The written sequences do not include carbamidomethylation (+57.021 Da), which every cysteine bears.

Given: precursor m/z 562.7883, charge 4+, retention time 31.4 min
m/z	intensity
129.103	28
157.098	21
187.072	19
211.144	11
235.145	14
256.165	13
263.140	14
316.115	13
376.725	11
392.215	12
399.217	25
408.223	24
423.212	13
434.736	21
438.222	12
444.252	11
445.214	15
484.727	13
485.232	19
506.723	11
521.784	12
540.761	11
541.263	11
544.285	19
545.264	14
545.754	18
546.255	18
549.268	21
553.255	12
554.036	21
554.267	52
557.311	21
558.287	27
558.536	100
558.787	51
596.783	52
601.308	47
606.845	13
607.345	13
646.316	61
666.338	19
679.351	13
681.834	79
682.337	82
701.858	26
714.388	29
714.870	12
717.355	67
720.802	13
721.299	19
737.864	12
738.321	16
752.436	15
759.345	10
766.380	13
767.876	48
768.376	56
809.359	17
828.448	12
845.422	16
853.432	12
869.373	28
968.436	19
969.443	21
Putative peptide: RGSSGVGLTAAVTTDQETGERR (0.90)
Modified residues: none
Calculated monoisotopic mass: 2247.1203 Da
Error: +1.7 ppm
Protein's organism: Homo sapiens
Order not shown by the fragments: R1-G5, T14-D15, Q16-R22
Peak labels: 129.10 = internal-GV-CO, 157.10 = internal-GV, 187.07 = internal-GE, 399.22 = b9-H2O^2, 408.22 = b9^2, 434.74 = b10-H2O^2, 438.22 = y7^2, 445.21 = b5, 544.29 = b6, 546.26 = y9^2, 558.29 = precursor-H2O^4, 558.54 = precursor-NH3^4, 558.79 = precursor-NH3^4+i, 596.78 = y10^2, 601.31 = b7, 646.32 = y11^2, 681.83 = y12^2, 682.34 = y12^2+i, 714.39 = b8, 717.36 = y13^2, 767.88 = y14^2, 768.38 = y14^2+i

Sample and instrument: Sample: Homo sapiens. Acquired with HCD fragmentation.